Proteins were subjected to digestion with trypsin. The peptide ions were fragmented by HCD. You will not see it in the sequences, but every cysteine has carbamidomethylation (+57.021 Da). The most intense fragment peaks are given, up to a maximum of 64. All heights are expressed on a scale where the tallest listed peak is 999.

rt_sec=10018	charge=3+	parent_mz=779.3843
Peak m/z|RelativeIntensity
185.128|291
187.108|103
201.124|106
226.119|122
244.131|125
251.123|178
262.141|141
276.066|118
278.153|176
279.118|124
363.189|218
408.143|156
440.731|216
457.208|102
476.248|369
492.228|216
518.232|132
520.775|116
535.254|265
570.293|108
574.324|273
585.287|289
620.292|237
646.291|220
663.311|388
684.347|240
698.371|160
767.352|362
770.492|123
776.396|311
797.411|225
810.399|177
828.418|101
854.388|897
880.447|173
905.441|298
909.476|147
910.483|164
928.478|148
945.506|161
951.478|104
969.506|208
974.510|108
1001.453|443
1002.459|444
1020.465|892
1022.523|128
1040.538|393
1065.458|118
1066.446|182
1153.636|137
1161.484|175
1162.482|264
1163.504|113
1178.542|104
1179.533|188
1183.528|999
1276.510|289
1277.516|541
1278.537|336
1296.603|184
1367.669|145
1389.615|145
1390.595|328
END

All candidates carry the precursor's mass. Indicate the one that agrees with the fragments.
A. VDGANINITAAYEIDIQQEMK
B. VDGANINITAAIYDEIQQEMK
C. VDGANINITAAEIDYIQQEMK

The answer is B.

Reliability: confident, 99%
Interpreted peaks: 185.128 internal AI, 187.108 a2, 244.131 a3, 278.153 y2, 408.143 internal YDE, 457.208 b5, 518.232 y4-NH3, 535.254 y4, 570.293 b6, 646.291 y5-NH3, 663.311 y5, 776.396 y6, 797.411 b8, 880.447 b9-H2O, 905.441 y7, 951.478 b10-H2O, 969.506 b10, 1002.459 y8-H2O, 1020.465 y8, 1022.523 b11-H2O, 1040.538 b11, 1183.528 y9, 1296.603 y10